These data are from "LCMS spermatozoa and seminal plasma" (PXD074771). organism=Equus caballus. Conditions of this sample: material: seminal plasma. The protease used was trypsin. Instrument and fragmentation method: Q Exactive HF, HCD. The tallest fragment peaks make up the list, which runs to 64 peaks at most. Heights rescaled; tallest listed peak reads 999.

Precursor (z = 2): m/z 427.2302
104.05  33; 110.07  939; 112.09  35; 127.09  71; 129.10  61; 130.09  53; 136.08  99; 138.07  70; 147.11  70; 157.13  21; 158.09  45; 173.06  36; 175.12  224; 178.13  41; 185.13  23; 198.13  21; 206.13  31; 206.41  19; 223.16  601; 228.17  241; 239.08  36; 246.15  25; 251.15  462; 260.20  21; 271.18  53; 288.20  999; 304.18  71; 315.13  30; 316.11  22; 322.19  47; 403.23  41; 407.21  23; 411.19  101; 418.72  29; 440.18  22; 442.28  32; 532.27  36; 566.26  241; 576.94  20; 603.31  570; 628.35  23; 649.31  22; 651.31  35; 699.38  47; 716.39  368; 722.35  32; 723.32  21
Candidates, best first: {"HLAEDIR": "99%"}
Formula: C36H60N12O12; Precursor mass error: +0.6 ppm; Intensity explained: 78%; Cleavages seen: 6 of 6; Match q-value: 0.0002; Source protein: Legumain (LGMN, F6QSX9); Order not fixed by the main ion series: none
Fragment assignments:
* 288.20 = y2
* 110.07 = imm H
* 223.16 = a2
* 603.31 = y5
* 251.15 = b2
* 716.39 = y6
* 566.26 = b5
* 175.12 = y1
* 304.18 = b3-H2O
* 271.18 = y2-NH3
* 322.19 = b3
* 158.09 = y1-NH3
* 403.23 = y3
* 532.27 = y4
* 112.09 = imm R-NH3
* 418.72 = prec-NH3^2+
* 185.13 = int LA
* 316.11 = int AED
* 157.13 = int LA-CO